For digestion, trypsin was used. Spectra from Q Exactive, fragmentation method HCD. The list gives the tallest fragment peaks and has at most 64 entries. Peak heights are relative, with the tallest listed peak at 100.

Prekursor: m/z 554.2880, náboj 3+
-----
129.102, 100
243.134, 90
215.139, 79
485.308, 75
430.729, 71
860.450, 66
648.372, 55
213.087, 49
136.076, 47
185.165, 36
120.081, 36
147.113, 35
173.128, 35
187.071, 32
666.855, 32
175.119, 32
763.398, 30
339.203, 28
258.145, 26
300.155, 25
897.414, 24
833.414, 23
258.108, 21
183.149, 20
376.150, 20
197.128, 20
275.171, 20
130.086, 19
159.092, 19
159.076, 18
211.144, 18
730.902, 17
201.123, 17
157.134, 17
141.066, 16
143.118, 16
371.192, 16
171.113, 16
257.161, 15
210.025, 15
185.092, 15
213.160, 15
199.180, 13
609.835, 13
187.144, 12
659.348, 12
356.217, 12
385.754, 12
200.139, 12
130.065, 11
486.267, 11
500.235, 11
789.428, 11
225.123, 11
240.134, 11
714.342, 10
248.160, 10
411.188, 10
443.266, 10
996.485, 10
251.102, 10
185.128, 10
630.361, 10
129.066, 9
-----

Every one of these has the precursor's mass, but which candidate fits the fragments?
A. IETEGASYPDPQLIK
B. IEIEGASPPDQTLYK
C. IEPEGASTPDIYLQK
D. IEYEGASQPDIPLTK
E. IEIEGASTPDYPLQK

The peptide is IEIEGASTPDYPLQK (E). Matched fragment ions of the b and y series: 4 for A, 3 for B, 3 for C, 3 for D and 9 for E.

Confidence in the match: 99%
Fragment assignments:
- y1-H2O, 129.102
- y1-NH3, 130.086
- Y immonium, 136.076
- y1, 147.113
- a2, 215.139
- b2-H2O, 225.123
- b2, 243.134
- y2-H2O, 257.161
- int. EGA, 258.108
- y2-NH3, 258.145
- y2, 275.171
- int. IEG, 300.155
- int. PLQ, 339.203
- b3, 356.217
- int. IEGA, 371.192
- int. PDY, 376.150
- y7++, 430.729
- y4, 485.308
- y5, 648.372
- int. PDYPLQ, 714.342
- y6, 763.398
- y7, 860.450